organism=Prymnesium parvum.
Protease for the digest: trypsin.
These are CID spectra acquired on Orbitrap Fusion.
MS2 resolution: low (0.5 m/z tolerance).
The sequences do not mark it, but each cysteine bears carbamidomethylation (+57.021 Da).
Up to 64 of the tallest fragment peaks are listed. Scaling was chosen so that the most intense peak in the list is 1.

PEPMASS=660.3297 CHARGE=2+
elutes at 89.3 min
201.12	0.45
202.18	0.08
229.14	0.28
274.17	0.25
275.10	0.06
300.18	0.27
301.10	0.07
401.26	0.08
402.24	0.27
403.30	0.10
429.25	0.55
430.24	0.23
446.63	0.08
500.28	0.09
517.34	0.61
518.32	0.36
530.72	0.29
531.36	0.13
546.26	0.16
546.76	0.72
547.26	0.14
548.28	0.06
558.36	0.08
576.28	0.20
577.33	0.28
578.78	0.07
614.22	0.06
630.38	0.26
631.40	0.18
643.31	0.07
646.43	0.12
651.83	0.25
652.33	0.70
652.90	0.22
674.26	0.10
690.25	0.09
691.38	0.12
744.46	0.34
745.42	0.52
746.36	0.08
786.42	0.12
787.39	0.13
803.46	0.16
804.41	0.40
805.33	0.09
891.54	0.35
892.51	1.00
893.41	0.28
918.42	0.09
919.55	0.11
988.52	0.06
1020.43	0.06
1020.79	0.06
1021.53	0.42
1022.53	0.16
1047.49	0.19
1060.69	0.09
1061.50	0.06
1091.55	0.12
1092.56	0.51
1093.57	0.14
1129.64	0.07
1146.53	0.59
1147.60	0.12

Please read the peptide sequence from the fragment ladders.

For the precursor at m/z 660.3297 in charge state 2+, the neutral mass is 1318.645 Da.

We read the y series from the C-terminus, starting from water plus a proton (19.018):
y2 274.17: +255.15 = a gap that could be R + V
y3 402.24: +128.07 = K/Q
y4 517.34: +115.10 = D
y5 630.38: +113.04 = L/I
y6 744.46: +114.08 = N
y7 891.54: +147.08 = F
y8 1020.43: +128.89 = E
y9 1091.55: +71.12 = A
Difference between MH+ and the last y ion: 228.10 = a gap that could be D + L/I, or E + V, or M + P, or N + N

From a start of one proton (1.007), the b ions read from the N-terminal end:
b2 229.14: +228.13 = a gap that could be D + L/I, or E + V, or M + P, or N + N
b3 300.18: +71.04 = A
b4 429.25: +129.07 = E
b5 576.28: +147.03 = F
b6 690.25: +113.97 = N
b7 803.46: +113.21 = L/I
b8 918.42: +114.96 = D
What is left from the last b ion to MH+ less water: 383.22 = a stretch that the mass alone does not identify

So far the sequence reads (228.13 Da)AEFNLD(K/Q)(255.15 Da), with masses in place of the unread parts. L = Leu or Ile.

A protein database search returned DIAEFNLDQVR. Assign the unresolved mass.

DI weighs 228.111, for the gap of 228.13.
VR weighs 255.170, for the gap of 255.15.
Its calculated mass is 1318.652 Da, and the precursor gives 1318.645.

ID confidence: 0.99
Peaks accounted for:
y9++	546.76
y4+	517.34
b4+	429.25
a2+	201.12
y7+	891.54
y6+	744.46
b2+	229.14
b3+	300.18
y3+	402.24
y5+	630.38
y2+	274.17
b5+	576.28
b7+	803.46
y9+	1091.55
b7-NH3+	786.42
y3+ M+1	403.30
b6+	690.25
y4-NH3+	500.28
b8+	918.42
a4+	401.26
b5-H2O+	558.36
y8+	1020.43